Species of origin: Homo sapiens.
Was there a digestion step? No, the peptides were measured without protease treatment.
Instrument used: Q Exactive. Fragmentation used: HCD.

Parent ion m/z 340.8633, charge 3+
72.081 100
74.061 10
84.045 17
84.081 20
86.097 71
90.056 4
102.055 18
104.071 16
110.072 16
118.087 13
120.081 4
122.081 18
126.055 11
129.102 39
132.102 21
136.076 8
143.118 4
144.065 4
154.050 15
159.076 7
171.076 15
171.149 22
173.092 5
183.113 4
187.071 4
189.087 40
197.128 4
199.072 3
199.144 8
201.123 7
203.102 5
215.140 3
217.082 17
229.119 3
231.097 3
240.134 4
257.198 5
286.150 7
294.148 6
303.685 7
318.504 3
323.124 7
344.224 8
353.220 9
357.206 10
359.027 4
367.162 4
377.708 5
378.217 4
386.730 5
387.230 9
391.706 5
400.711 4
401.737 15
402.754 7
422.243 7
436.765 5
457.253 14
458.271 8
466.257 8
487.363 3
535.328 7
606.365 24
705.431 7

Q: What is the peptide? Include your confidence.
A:
1. SEVVAIKKM[+15.9949] (prob. 99%)

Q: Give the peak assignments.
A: 72.08 = imm V, 84.05 = imm E-H2O, 84.08 = imm K-NH3, 86.10 = imm L/I, 102.06 = imm E, 171.15 = int(VV-CO), 189.09 = a2, 199.07 = b2-H2O, 199.14 = int(VV), 201.12 = int(EV-CO), 217.08 = b2, 229.12 = int(EV), 257.20 = int(KK), 294.15 = y2, 303.69 = y5++, 353.22 = y6++, 402.75 = y7++, 422.24 = y3, 458.27 = y8-H2O++, 535.33 = y4, 606.37 = y5, 705.43 = y6

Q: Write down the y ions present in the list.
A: y2, y3, y4, y5, y6 and y7.

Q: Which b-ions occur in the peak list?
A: b2.

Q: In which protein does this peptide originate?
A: Serine/threonine-protein kinase TAO2 (TAOK2, Q9UL54), residues 51 to 59 (shared; other genes: 1).